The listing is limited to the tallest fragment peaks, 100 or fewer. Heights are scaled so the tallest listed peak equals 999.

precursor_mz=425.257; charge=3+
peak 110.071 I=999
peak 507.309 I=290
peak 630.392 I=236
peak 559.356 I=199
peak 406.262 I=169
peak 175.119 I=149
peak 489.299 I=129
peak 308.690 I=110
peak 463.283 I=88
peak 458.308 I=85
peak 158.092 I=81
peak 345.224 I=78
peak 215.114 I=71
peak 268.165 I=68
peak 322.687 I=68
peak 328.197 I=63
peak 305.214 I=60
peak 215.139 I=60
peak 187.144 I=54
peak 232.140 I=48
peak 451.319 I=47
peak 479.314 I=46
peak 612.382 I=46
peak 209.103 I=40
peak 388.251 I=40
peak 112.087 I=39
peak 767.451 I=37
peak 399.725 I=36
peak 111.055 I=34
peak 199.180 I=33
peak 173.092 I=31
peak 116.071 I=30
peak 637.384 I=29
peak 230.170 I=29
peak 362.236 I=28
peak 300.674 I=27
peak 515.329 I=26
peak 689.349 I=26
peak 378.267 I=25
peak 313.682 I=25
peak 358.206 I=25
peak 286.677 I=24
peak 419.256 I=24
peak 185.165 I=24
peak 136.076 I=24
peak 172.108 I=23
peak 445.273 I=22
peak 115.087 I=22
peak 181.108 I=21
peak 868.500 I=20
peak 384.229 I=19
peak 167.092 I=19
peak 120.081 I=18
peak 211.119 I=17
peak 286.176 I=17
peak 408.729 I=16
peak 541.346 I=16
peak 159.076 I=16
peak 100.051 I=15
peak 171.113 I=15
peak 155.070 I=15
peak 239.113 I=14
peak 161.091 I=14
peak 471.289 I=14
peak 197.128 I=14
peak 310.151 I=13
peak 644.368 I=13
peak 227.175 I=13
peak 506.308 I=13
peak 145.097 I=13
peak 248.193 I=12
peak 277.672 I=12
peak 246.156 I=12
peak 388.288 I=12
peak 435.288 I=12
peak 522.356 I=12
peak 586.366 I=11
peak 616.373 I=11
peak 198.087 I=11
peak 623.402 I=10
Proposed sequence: [TMTpro]-TTHATLLGR, confident
PTMs: a TMTpro tag on the N-terminus
Theoretical neutral mass: 1272.7475 Da
Share of listed intensity explained: 81%
Bond coverage: 8 of 8
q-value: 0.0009
Assigned peaks:
175.119  y1+
232.140  y2+
345.224  y3+
458.308  y4+
559.356  y5+
630.392  y6+
767.451  y7+
384.229  y7++
868.500  y8+
406.262  b1+
507.309  b2+
644.368  b3+
322.687  b3++
358.206  b4++
408.729  b5++
158.092  y1-NH3+
215.114  y2-NH3+
328.197  y3-NH3+
541.346  y5-H2O+
612.382  y6-H2O+
489.299  b2-H2O+
313.682  b3-H2O++
399.725  b5-H2O++
378.267  a1+
479.314  a2+
616.373  a3+
419.256  p-H2O+++
637.384  p++
145.097  AT-CO internal
171.113  LG internal
173.092  AT internal
181.108  HA-CO internal
187.144  TL-CO internal
197.128  TL-H2O internal
199.180  LL-CO internal
209.103  HA internal
211.119  TH-CO internal
215.139  TL internal
227.175  LL internal
239.113  TH internal
268.165  ATL-H2O internal
286.176  ATL internal
310.151  THA internal
110.071  H immonium
112.087  R-NH3 immonium
305.214  tag ion

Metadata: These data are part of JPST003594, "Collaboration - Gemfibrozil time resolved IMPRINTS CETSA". Sample species: Homo sapiens. The sample: strain: PC3; fraction: 12. Protein digestion was performed with trypsin. Which instrument and fragmentation? Q Exactive and HCD.